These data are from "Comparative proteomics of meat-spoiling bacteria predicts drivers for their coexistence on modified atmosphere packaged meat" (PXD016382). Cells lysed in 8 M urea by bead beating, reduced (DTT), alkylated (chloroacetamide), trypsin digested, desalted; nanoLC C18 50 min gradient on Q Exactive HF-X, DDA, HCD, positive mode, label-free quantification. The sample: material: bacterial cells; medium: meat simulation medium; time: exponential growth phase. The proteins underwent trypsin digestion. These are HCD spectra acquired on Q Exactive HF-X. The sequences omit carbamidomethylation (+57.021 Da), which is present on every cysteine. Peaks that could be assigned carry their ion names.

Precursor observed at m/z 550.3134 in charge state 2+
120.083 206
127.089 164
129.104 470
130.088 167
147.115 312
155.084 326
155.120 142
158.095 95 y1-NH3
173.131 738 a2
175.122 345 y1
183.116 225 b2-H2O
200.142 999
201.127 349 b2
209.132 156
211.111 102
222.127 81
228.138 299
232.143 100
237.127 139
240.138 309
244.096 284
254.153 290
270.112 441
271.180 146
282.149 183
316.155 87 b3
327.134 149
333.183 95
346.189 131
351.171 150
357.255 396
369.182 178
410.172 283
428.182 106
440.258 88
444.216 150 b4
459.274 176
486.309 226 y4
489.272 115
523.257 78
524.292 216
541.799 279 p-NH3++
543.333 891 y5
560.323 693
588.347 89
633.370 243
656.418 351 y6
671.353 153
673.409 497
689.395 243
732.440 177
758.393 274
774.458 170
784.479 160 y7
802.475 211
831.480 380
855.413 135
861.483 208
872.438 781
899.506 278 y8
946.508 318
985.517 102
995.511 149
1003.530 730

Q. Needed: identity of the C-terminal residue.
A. Arginine (R).

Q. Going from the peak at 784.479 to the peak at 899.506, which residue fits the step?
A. Spacing 115.027 -> aspartate (D), residue mass 115.027.

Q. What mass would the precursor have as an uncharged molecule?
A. Multiplying (m/z − 1.00728) by 2 gives a neutral mass of 1098.612 Da.

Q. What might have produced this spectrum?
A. SLDQIGPITR [0.99]

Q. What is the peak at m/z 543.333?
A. You are looking at y5 at m/z 543.333, which corresponds to the last 5 residues (GPITR), charge 1+.